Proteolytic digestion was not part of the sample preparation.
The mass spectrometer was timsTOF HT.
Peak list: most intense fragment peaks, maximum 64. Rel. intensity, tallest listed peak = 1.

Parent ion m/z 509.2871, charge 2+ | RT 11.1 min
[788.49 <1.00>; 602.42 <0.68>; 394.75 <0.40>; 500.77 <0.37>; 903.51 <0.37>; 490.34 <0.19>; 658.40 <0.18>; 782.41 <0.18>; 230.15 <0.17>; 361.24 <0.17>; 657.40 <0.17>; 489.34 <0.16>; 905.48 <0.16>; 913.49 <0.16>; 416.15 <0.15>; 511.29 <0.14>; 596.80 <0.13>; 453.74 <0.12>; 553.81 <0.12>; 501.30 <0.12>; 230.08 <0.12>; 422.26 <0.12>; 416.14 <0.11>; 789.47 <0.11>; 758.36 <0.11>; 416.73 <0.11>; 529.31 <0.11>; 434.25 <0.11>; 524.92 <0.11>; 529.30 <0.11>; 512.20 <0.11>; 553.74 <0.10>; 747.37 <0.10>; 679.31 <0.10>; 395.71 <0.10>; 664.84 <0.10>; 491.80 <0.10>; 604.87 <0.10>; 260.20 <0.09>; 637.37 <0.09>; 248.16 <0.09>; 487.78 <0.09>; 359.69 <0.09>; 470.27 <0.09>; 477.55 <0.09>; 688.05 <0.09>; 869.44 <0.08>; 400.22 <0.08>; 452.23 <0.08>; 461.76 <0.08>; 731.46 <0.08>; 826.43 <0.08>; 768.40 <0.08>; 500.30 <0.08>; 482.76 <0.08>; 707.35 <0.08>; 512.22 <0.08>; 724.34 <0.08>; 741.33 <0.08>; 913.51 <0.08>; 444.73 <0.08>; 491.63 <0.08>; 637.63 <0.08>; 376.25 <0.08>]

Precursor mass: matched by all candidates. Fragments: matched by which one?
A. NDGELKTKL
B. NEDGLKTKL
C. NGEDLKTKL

Answer: A (NDGELKTKL). Matched b and y ions per candidate: 11 for A, 7 for B and 7 for C.

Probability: 99%
Labelled peaks:
- y2, 260.20
- y3, 361.24
- y4, 489.34
- y5, 602.42
- y6, 731.46
- y7, 788.49
- y7^2, 394.75
- y8, 903.51
- b2, 230.08
- b4, 416.14
- b7, 758.36
- b5-NH3, 512.20
- b7-NH3, 741.33
- b8-NH3, 869.44
- p-NH3^2, 500.77